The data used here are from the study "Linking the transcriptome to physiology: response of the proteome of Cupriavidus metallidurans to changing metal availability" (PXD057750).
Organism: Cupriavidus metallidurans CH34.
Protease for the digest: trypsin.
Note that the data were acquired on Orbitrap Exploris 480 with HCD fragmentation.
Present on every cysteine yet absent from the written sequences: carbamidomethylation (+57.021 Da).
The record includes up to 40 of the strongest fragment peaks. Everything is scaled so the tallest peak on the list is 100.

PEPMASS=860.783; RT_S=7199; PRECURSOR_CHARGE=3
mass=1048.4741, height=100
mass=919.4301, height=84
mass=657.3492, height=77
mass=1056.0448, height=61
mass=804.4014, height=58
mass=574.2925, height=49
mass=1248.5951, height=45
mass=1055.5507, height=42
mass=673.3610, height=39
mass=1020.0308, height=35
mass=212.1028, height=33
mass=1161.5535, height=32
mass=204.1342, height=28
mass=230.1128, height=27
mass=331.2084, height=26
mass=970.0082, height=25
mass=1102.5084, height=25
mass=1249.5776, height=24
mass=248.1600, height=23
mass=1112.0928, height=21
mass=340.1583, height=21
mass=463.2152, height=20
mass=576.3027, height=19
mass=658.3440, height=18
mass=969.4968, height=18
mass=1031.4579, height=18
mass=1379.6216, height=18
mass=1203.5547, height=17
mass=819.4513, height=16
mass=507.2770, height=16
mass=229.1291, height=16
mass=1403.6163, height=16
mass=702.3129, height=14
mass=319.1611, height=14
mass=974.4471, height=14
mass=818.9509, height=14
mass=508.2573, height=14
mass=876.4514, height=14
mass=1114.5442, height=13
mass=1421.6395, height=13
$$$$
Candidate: AGTQLATWDALTRPIVSEYTGTTK (prob. 0.90)
Mods: none | Chemical formula: C114H182N30O38 | Calculated monoisotopic mass: 2579.3231 Da | Explained intensity: 29% | Cleavages seen: 9 of 23 | Protein match: DNA-directed RNA polymerase subunit beta' (rpoC, Q1LI21) | Location: 1020-1043 | Order not fixed by the main ion series: A1-T3, A10-Y19, T20-T22, T23-K24
Marked peaks: 1056.0448 y19^2 isotope, 1055.5507 y19^2, 1020.0308 y18^2, 212.1028 b3-H2O, 230.1128 b3, 248.1600 y2, 1112.0928 y20^2, 340.1583 b4-H2O, 969.4968 y17^2, 819.4513 y15^2 isotope, 507.2770 y5, 818.9509 y15^2, 876.4514 y16^2
Probable co-eluting peptide: VGM[+15.9949]NVRWDGATMSLEDMVNEGVR [z=3] - 331.2084 y3, 574.2925 y5, 673.3610 y6, 804.4014 y7, 919.4301 y8, 974.4471 b8, 1048.4741 y9, 1102.5084 b10, 1161.5535 y10, 1203.5547 b11, 1248.5951 y11, 1379.6216 y12